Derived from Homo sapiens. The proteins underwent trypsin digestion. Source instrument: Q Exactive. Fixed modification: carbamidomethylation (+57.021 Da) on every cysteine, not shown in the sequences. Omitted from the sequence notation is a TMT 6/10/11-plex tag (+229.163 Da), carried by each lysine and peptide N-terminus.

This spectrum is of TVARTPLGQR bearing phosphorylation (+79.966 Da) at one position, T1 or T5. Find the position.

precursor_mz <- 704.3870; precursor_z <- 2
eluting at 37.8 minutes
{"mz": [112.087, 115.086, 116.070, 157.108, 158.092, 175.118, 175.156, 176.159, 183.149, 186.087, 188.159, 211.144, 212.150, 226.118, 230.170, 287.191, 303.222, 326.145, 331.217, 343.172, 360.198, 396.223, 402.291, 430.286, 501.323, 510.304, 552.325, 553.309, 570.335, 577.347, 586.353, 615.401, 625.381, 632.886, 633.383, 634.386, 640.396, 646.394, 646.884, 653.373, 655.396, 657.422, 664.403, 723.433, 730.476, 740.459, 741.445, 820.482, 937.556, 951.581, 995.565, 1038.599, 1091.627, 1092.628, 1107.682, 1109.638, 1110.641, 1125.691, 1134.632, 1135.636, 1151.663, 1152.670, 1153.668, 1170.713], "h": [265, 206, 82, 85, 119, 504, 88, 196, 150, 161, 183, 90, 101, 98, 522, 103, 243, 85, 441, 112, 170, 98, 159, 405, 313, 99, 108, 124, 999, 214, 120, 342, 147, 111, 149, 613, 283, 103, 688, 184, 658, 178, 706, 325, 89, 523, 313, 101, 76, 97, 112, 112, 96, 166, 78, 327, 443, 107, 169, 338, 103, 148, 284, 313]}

Fits T5, not T1: b1 at 331.217, b2 at 430.286 and b3 at 501.323. Modification site T5, peptide TVART[+79.9663]PLGQR.

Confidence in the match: 99%
Fragment annotation: y1 at 175.118, y3 at 360.198, y5 at 570.335, b1 at 331.217, b2 at 430.286, b3 at 501.323, b4 at 657.422, y1-H2O at 157.108, y1-NH3 at 158.092, y3-NH3 at 343.172, y6-H3PO4 at 653.373, b4-NH3 at 640.396, b5-H3PO4 at 740.459, a1 at 303.222, a2 at 402.291, prec-H3PO4++ at 655.396, int. PLGQ at 396.223, imm. R-NH3 at 112.087, whole tag at 230.170